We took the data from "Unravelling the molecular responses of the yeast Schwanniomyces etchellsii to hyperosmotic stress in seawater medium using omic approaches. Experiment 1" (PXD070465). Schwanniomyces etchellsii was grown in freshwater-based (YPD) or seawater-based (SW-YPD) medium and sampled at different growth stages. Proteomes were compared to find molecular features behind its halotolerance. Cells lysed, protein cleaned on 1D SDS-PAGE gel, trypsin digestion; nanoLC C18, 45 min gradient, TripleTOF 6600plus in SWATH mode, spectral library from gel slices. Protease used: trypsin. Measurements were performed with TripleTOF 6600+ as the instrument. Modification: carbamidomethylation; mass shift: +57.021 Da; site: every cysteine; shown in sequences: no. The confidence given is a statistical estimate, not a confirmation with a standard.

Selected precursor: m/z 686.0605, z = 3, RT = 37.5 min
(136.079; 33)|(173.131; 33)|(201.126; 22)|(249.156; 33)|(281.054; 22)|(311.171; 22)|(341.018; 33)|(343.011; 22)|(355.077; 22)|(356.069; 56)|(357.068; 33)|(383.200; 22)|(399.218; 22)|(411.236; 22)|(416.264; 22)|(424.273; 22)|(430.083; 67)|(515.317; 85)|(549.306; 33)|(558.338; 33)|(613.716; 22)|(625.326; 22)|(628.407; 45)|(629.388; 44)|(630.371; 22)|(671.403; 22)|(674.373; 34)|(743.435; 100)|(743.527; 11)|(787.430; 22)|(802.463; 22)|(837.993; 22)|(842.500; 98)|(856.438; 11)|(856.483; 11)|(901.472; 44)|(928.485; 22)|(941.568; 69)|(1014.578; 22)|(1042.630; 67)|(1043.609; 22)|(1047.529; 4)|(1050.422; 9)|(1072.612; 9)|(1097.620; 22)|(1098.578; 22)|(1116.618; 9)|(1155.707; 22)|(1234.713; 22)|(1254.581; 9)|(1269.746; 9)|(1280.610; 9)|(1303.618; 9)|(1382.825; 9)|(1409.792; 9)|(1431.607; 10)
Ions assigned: 515.317 y5 | 628.407 y6 +L | 743.435 y7 +D | 842.500 y8 +V | 941.568 y9 +V | 1042.630 y10 +T | 1155.707 y11 +L | 1269.746 y12 +N | 1382.825 y13 +L | 787.430 b7 | 901.472 b8 +N | 1014.578 b9 +L | 201.126 y4-NH3(2+) | 837.993 y16-H2O(2+) | 1097.620 b10-H2O | 1098.578 b10-NH3 | 249.156 a2 | 311.171 int PNV
Candidate: IYSPNVLNLTVVDLPGLTK, very high, 99%
Mods: none
Monoisotopic mass: 2055.1616 Da
Bonds covered: 9 of 18
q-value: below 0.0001
Precursor neutral mass: 2055.160 Da
Residues the ladder does not order: I1-V6, P15-K19